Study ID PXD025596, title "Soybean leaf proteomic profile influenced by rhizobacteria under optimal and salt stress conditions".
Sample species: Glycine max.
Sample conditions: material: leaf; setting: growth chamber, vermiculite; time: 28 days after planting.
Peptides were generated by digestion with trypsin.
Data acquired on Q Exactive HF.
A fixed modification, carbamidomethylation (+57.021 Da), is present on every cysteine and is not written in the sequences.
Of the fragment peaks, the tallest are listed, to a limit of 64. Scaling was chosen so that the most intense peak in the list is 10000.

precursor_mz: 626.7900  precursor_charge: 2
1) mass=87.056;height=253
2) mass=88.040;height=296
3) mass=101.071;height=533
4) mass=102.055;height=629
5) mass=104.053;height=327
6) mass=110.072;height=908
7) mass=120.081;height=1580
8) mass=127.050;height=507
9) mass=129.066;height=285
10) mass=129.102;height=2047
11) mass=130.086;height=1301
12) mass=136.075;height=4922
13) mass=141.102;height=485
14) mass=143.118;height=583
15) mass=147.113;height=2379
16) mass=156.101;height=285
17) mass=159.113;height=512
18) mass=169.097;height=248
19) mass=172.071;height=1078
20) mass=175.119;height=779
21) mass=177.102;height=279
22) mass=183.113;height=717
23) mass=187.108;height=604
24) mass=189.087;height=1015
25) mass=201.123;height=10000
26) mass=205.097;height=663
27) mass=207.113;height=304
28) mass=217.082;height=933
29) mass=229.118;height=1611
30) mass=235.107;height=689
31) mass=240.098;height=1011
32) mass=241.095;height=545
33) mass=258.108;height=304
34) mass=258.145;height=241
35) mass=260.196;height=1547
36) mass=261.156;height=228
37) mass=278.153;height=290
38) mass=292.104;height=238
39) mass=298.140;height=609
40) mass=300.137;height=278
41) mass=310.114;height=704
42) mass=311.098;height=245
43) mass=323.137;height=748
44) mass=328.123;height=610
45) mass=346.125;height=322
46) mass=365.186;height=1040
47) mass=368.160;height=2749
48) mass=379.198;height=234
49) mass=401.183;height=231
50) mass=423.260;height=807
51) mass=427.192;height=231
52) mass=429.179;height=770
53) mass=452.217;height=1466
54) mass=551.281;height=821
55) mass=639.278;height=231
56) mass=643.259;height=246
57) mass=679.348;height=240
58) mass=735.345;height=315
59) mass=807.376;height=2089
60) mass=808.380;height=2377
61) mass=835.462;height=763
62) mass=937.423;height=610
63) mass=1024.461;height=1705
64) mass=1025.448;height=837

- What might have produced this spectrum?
  DLSEEQVSSMK [99%]

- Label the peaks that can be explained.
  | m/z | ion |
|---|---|
| 88.04 | a1 |
| 101.07 | immonium Q |
| 102.06 | immonium E |
| 104.05 | immonium M |
| 129.10 | y1-H2O |
| 130.09 | y1-NH3 |
| 147.11 | y1 |
| 159.11 | int. VS-CO |
| 169.10 | int. VS-H2O |
| 187.11 | int. VS |
| 189.09 | int. SE-CO |
| 201.12 | a2 |
| 217.08 | int. SE |
| 229.12 | b2 |
| 240.10 | int. EQ-H2O |
| 258.11 | int. EQ |
| 278.15 | y2 |
| 298.14 | b3-H2O |
| 346.13 | int. SEE |
| 365.19 | y3 |
| 452.22 | y4 |
| 551.28 | y5 |
| 679.35 | y6 |
| 808.38 | y7 |
| 937.42 | y8 |
| 1024.46 | y9 |

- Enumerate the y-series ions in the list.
  y1, y2, y3, y4, y5, y6, y7, y8 and y9.

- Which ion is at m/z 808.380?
  The peak at m/z 808.380 comes from y7, that is, the last 7 residues (EQVSSMK), charge 1+.